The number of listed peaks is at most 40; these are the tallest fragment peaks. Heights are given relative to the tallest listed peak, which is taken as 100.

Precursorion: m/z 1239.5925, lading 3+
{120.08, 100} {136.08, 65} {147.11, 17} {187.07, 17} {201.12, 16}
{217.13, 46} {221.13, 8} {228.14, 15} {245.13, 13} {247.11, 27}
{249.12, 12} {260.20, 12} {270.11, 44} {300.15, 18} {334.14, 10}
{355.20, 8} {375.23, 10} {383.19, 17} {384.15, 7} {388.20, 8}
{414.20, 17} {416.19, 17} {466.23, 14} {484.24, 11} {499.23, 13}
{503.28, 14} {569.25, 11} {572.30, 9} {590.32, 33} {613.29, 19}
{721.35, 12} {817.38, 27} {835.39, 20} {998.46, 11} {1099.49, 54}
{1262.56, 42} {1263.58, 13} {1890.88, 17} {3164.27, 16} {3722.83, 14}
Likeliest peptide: ADINPGDITFADAYTFLPFGNTLYTYNMSGADIK
How sure: 0.90
Elemental formula: C170H246N38O54S
Mass error: +4.4 ppm
Matched intensity: 79%
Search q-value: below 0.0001
Precursor neutral mass: 3715.756 Da
Marked peaks: 120.08 (imm F), 136.08 (imm Y), 147.11 (y1), 187.07 (b2), 217.13 (internal-PF-CO), 221.13 (internal-TF-CO), 228.14 (internal-IN), 245.13 (internal-PF), 249.12 (internal-TF), 260.20 (y2), 270.11 (internal-PGD), 300.15 (b3), 334.14 (internal-FAD), 375.23 (y3), 383.19 (internal-PGDI), 384.15 (internal-NPGD), 414.20 (b4), 416.19 (internal-PFGN), 484.24 (internal-PGDIT), 503.28 (y5), 572.30 (y6-H2O), 590.32 (y6), 721.35 (y7), 817.38 (y8-H2O), 835.39 (y8), 998.46 (y9), 1099.49 (y10), 1262.56 (y11)

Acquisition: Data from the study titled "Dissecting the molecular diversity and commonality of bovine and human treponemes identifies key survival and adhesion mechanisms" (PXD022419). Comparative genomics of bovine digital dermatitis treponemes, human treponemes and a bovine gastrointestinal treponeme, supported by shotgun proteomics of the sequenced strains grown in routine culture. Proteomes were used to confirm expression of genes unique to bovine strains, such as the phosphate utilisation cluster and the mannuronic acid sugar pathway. Sample details: material: cell pellet. The protein sample was treated with trypsin for digestion. Spectra were acquired on Q Exactive.